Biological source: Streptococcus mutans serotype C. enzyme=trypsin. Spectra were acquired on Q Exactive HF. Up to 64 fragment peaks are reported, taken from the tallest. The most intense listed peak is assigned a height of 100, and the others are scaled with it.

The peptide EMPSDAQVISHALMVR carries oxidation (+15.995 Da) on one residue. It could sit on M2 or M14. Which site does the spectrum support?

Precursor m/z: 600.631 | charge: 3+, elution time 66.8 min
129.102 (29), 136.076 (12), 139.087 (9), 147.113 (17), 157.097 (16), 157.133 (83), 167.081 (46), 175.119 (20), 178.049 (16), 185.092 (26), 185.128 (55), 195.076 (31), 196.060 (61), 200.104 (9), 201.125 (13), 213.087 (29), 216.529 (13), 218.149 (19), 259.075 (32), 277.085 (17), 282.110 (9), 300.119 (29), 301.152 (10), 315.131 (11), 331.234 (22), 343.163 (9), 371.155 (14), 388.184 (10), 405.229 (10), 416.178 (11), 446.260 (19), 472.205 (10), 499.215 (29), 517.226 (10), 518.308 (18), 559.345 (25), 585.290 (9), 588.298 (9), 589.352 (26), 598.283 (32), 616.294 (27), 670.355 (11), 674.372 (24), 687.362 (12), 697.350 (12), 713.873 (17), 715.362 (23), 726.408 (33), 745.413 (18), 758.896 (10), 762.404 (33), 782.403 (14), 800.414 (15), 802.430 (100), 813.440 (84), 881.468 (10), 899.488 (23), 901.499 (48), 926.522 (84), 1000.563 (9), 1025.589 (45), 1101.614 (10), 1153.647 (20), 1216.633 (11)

The site is M2: EM[Oxidation]PSDAQVISHALMVR. With the modification on M2 there is a fit to y7+ at 813.440, y8+ at 926.522 and y9+ at 1025.589; with it on M14 there is not.

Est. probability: 99%
Peak assignments: 175.12 -> y1+ | 213.09 -> b2-CH4SO+ | 259.08 -> b2-H2O+ | 277.09 -> b2+ | 282.11 -> int(PSD-H2O) | 300.12 -> int(PSD) | 315.13 -> int(DAQ) | 371.16 -> int(PSDA) | 405.23 -> y3+ | 499.22 -> int(PSDAQ) | 518.31 -> y4+ | 589.35 -> y5+ | 598.28 -> int(PSDAQV) | 670.36 -> y12++ | 713.87 -> y13++ | 726.41 -> y6+ | 762.40 -> y14++ | 813.44 -> y7+ | 926.52 -> y8+ | 1025.59 -> y9+ | 1153.65 -> y10+